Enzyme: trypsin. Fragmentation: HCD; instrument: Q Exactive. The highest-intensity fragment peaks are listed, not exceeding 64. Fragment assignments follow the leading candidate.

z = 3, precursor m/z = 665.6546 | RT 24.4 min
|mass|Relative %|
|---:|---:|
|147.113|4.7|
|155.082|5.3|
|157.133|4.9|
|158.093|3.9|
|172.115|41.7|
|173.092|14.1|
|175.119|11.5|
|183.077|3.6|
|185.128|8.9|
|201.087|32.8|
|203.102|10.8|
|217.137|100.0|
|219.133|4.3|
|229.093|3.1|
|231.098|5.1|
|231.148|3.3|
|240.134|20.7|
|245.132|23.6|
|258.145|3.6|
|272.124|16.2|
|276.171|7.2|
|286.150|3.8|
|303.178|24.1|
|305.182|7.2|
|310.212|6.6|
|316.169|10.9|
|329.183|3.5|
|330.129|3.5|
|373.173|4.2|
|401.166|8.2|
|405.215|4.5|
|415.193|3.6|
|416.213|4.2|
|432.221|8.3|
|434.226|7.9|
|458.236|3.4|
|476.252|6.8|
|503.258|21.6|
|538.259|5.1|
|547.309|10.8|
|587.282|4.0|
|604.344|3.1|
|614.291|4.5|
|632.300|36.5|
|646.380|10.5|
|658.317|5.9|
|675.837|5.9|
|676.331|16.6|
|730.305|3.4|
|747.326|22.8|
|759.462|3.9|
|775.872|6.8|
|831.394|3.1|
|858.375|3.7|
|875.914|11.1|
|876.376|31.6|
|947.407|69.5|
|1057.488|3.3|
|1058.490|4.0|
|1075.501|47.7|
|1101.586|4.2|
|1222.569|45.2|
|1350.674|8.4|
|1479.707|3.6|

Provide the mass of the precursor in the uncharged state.
Using (m/z − 1.00728) × 3, the mass is 1993.942 Da.

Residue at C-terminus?
Arginine, written R.

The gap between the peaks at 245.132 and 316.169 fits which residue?
Subtraction gives 71.037, which matches the residue mass of alanine (A) (71.037).

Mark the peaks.
157.133 (internal-LA-CO); 158.093 (y1-NH3); 173.092 (internal-AE-CO); 175.119 (y1); 183.077 (internal-AE-H2O); 185.128 (internal-LA); 201.087 (internal-AE); 217.137 (a2); 240.134 (internal-EK-H2O); 245.132 (b2); 258.145 (internal-EK); 272.124 (internal-AEA); 276.171 (internal-KF); 286.150 (y3-NH3); 303.178 (y3); 316.169 (b3); 329.183 (internal-AEK); 330.129 (internal-EAE); 401.166 (internal-AEAE); 405.215 (internal-EKF); 415.193 (y4-NH3); 432.221 (y4); 476.252 (internal-AEKF); 503.258 (y5); 538.259 (y10 2+); 614.291 (y6-H2O); 632.300 (y6); 675.837 (y12 2+); 730.305 (y7-NH3); 747.326 (y7); 775.872 (y14 2+); 831.394 (y15-H2O 2+); 875.914 (y16 2+); 876.376 (y8); 947.407 (y9); 1057.488 (y10-H2O); 1058.490 (y10-H2O 13C); 1075.501 (y10); 1222.569 (y11); 1350.674 (y12); 1479.707 (y13)

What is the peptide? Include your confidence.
{"MLAEAEKFKAEDEAEGAR": "99%"}